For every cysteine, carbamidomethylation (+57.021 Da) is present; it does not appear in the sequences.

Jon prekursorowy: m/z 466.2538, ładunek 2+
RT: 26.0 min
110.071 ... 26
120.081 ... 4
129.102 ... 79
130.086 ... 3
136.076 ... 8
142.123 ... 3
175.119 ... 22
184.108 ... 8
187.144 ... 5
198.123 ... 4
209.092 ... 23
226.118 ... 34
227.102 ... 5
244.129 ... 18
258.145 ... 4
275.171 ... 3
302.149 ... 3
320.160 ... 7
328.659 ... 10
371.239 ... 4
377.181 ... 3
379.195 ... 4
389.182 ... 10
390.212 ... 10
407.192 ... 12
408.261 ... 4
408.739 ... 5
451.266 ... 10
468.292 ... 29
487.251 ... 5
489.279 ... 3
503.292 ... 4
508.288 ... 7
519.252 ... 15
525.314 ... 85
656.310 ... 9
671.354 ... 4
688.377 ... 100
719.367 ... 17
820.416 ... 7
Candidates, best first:
1. DKYGPPVR: 0.99
Modified residues: none
Calculated monoisotopic mass: 930.4923 Da
Precursor mass error: +0.8 ppm
Explained intensity: 58%
Cleavages seen: 6 of 7
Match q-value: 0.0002
Protein: Serine/arginine-rich splicing factor 6 (SRSF6, Q13247)
Residues whose order the peaks leave open: P6-V7
Assignments:
110.071 ... 26 [?]
120.081 ... 4 [?]
129.102 ... 79 [?]
130.086 ... 3 [?]
136.076 ... 8 [immonium Y]
142.123 ... 3 [?]
175.119 ... 22 [y(1)+]
184.108 ... 8 [?]
187.144 ... 5 [?]
198.123 ... 4 [?]
209.092 ... 23 [?]
226.118 ... 34 [b(2)-H2O+]
227.102 ... 5 [b(2)-NH3+]
244.129 ... 18 [b(2)+]
258.145 ... 4 [?]
275.171 ... 3 [?]
302.149 ... 3 [?]
320.160 ... 7 [?]
328.659 ... 10 [?]
371.239 ... 4 [y(3)+]
377.181 ... 3 [?]
379.195 ... 4 [b(7)++]
389.182 ... 10 [b(3)-H2O+]
390.212 ... 10 [?]
407.192 ... 12 [b(3)+]
408.261 ... 4 [?]
408.739 ... 5 [y(7)++]
451.266 ... 10 [y(4)-NH3+]
468.292 ... 29 [y(4)+]
487.251 ... 5 [?]
489.279 ... 3 [?]
503.292 ... 4 [?]
508.288 ... 7 [y(5)-NH3+]
519.252 ... 15 [?]
525.314 ... 85 [y(5)+]
656.310 ... 9 [?]
671.354 ... 4 [y(6)-NH3+]
688.377 ... 100 [y(6)+]
719.367 ... 17 [?]
820.416 ... 7 [?]

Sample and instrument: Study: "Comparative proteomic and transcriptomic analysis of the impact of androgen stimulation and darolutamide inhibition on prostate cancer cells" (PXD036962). Sample species: Homo sapiens. Sample details: strain: VCaP; material: prostate cancer cell line. Digestion protease: trypsin. The instrument in this experiment was Q Exactive Plus; ions were fragmented by HCD.